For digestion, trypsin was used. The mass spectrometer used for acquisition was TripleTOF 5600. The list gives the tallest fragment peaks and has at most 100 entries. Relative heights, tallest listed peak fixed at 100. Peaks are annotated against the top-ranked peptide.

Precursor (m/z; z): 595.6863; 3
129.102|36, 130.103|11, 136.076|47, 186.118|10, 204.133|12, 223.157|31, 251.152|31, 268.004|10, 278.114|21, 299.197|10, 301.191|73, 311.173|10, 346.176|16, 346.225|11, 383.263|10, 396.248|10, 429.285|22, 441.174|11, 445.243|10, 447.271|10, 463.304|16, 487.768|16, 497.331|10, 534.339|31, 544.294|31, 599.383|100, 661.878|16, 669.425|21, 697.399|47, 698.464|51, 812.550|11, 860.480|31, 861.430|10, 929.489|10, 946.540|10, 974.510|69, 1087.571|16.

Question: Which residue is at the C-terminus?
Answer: The residue is lysine (K).

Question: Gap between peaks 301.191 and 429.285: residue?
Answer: The residue mass of lysine (K) is 128.095, which matches the gap of 128.094.

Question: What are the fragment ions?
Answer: y2 204.133; y3 301.191; y4 429.285; y6 599.383; y7 698.464; y12++ 661.878; b2 251.152; b4 463.304; b5 534.339; b6 697.399; b7 860.480; b8 974.510; b9++ 544.294; y1-H2O 129.102; b3-H2O 346.225; a2 223.157; internal YN 278.114; internal LVGI 383.263; internal YYN 441.174; immonium Y 136.076

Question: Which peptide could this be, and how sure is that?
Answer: HLLVAYYNLVGIKPGK
ID confidence: confident, 99%

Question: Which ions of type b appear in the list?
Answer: b2, b4, b5, b6, b7, b8 and b9.

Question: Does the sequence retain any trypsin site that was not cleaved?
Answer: The peptide contains none.

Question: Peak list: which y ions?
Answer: y2, y3, y4, y6, y7 and y12.

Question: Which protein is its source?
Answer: Regulator of sigma D (rsd, P0AFX5, Escherichia coli), residues 28 to 43.